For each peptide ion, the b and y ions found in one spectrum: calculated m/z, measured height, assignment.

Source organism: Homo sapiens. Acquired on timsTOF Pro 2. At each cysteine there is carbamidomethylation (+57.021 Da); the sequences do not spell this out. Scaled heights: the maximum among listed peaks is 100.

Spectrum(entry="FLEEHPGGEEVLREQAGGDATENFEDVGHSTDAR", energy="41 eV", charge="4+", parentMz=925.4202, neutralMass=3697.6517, m_z=[390.202, 462.231, 479.223, 549.263, 656.304, 686.322, 743.343, 747.373, 957.438, 1061.495, 1086.481, 1112.019, 1233.562, 1429.131], I=[72, 52, 54, 84, 36, 54, 34, 82, 43, 62, 49, 43, 64, 100], label=["b3", "y4", "y9 2+", "y5", "b5", "y6", "y7", "b13 2+", "y9", "b20 2+", "y10", "b21 2+", "b23 2+", "b26 2+"])

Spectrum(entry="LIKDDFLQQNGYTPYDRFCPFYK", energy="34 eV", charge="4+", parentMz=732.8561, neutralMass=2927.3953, m_z=[457.245, 551.301, 554.297, 608.322, 696.824, 732.393, 747.348, 845.477, 857.390, 973.535, 1017.497, 1392.641], I=[89, 44, 87, 44, 32, 87, 61, 82, 100, 52, 68, 58], label=["y3", "b9 2+", "y4", "b10 2+", "y10 2+", "b6", "y11 2+", "b7", "y13 2+", "b8", "y7", "y10"])

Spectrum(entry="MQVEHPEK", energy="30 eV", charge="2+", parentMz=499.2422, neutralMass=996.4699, m_z=[260.106, 276.155, 359.175, 373.208, 488.217, 510.267, 625.276, 639.310, 738.378, 866.437], I=[62, 18, 17, 100, 44, 58, 8, 10, 76, 61], label=["b2", "y2", "b3", "y3", "b4", "y4", "b5", "y5", "y6", "y7"])

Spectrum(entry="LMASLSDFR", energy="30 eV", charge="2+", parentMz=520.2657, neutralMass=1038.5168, m_z=[322.187, 437.214, 524.246, 603.317, 637.330, 724.362, 795.400, 926.440], I=[78, 26, 48, 28, 39, 100, 80, 11], label=["y2", "y3", "y4", "b6", "y5", "y6", "y7", "y8"])